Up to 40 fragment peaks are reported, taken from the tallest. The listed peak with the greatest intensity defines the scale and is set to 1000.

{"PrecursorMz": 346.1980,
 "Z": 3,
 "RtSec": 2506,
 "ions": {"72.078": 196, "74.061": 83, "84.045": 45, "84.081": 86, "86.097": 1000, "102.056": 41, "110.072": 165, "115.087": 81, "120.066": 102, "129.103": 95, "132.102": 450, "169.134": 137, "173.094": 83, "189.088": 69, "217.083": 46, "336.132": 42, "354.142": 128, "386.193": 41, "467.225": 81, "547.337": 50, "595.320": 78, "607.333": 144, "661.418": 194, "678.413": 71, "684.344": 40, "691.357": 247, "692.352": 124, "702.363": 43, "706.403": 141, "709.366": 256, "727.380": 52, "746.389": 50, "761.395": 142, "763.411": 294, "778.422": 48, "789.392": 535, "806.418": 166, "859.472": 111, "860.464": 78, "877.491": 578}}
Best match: SEHLKNPVI [firm, 99%]
Intensity explained: 54%; Backbone bonds with an ion: 7 of 8; Species: Homo sapiens; Order taken from the database: S1-E2
Ions assigned:
ion	m/z
imm E-H2O	84.045
imm K-NH3	84.081
imm L/I	86.097
imm E	102.056
imm H	110.072
y1	132.102
a2	189.088
b2	217.083
b3-H2O	336.132
b3	354.142
b4	467.225
b5	595.320
b6-H2O	691.357
b6	709.366
a7	778.422
b7-NH3	789.392
b7	806.418

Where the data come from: Organism of origin: Homo sapiens. Sample details: extract: MHC class I immunoprecipitated peptides. The analysis was done without digesting the sample with a protease. Instrument = orbitrap.